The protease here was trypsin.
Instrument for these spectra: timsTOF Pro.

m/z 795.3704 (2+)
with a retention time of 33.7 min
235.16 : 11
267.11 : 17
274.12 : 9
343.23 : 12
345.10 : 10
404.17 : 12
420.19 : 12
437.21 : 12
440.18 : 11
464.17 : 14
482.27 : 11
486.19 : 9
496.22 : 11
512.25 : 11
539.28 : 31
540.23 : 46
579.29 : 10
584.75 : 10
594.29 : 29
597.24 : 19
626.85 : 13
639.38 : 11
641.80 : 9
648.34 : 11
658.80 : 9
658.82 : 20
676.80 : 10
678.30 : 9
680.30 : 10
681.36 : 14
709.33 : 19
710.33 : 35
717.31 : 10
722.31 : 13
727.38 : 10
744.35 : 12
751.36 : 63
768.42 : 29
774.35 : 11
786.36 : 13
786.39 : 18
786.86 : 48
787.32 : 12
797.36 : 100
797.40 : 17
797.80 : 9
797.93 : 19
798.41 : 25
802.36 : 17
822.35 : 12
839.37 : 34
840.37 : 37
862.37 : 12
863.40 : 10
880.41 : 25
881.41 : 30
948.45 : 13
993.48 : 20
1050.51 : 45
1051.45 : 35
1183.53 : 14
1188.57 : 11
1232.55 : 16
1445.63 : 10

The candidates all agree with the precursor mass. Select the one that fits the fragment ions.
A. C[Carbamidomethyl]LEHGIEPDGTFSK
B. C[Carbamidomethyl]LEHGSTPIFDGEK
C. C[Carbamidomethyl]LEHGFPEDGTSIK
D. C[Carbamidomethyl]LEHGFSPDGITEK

A, sequence C[Carbamidomethyl]LEHGIEPDGTFSK.

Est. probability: 99%
Identified fragments: 274.12: b2, 420.19: b7++, 437.21: internal LEHG, 482.27: y4, 539.28: y5, 540.23: b4, 594.29: y11++, 597.24: b5, 658.80: y12++, 710.33: b6, 722.31: b13++, 751.36: y7, 786.36: prec-H2O++, 786.86: prec-NH3++, 839.37: b7, 880.41: y8, 993.48: y9, 1050.51: y10, 1051.45: b9